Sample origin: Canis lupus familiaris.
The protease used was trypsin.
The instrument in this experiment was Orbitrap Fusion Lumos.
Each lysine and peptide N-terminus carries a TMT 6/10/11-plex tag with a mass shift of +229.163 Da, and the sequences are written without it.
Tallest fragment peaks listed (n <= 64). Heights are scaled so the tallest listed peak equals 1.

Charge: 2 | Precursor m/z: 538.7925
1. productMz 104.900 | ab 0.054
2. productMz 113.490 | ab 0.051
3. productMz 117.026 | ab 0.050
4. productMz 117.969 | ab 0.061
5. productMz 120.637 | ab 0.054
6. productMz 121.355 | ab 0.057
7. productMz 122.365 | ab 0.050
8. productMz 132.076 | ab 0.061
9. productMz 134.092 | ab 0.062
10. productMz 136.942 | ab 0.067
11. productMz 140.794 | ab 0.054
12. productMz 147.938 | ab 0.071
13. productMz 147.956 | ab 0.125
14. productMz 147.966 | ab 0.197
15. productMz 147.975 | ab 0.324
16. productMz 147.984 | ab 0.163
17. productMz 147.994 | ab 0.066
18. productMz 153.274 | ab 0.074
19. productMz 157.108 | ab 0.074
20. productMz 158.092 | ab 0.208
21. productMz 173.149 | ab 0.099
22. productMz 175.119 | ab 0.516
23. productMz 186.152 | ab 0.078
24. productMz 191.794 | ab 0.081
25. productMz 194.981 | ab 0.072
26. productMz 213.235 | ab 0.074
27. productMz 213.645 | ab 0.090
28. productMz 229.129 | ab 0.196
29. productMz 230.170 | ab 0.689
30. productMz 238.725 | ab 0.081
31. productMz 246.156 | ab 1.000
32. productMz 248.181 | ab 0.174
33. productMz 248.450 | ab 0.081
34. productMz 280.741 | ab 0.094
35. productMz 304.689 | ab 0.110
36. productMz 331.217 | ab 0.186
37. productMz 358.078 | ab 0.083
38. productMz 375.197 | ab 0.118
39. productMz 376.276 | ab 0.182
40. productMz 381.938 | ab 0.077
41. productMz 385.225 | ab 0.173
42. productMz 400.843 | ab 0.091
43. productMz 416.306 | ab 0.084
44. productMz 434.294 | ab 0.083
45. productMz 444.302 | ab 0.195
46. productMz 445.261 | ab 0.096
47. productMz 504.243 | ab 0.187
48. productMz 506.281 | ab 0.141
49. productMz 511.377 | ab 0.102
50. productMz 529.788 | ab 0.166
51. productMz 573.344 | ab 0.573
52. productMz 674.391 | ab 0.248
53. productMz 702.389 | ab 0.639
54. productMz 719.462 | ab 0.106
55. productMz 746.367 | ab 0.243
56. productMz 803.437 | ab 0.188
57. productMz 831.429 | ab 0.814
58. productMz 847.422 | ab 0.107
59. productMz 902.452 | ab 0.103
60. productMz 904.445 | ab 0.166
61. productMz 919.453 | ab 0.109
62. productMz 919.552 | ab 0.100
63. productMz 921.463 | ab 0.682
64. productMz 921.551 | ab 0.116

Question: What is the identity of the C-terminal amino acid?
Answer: Residue: arginine (R).

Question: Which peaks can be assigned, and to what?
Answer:
y1: 175.119
y2: 246.156
y3: 375.197
y4: 504.243
y6: 746.367
b1: 331.217
b2: 444.302
b3: 573.344
b4: 702.389
b5: 831.429
y1-H2O: 157.108
y1-NH3: 158.092
y2-NH3: 229.129
a2: 416.306
a4: 674.391
a5: 803.437
precursor-H2O²⁺: 529.788
cleaved tag: 230.170

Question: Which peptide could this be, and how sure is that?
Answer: {"TLEEEAR": "95%"}

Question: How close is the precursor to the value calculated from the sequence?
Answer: Calculated m/z 538.7929 implies an error of -0.7 ppm.

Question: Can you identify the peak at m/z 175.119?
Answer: What appears at m/z 175.119 is y1, namely the last residue (R), charge 1+.

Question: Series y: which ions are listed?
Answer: y1, y2, y3, y4 and y6.